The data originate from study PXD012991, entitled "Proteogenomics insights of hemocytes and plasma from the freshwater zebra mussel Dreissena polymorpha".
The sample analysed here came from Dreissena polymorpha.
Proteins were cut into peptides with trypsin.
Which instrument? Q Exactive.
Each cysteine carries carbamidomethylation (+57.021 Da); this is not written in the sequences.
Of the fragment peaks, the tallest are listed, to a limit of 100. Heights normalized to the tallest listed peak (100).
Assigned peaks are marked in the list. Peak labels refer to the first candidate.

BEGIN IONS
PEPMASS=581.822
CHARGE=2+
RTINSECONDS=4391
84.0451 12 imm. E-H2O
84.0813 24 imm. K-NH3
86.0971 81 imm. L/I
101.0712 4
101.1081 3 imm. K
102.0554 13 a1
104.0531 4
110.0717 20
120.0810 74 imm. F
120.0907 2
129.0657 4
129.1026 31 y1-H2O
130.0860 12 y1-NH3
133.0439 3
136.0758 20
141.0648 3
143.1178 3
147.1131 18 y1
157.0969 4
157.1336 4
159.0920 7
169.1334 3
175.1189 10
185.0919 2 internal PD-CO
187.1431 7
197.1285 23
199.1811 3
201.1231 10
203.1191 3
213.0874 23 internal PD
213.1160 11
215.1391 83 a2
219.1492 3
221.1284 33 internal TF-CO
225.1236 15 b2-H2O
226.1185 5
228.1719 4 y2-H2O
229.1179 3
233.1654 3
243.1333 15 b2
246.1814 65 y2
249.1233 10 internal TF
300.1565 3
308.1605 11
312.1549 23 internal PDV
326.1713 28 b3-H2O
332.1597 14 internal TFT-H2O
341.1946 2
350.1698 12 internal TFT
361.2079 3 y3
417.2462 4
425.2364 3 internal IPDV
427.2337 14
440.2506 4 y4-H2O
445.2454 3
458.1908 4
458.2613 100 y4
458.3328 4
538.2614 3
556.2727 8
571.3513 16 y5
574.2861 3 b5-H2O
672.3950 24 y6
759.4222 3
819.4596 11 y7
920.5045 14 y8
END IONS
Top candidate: ELTFTIPDVK (confidence 99%)
Bond coverage: 8 of 9 | Precursor neutral mass: 1161.629 Da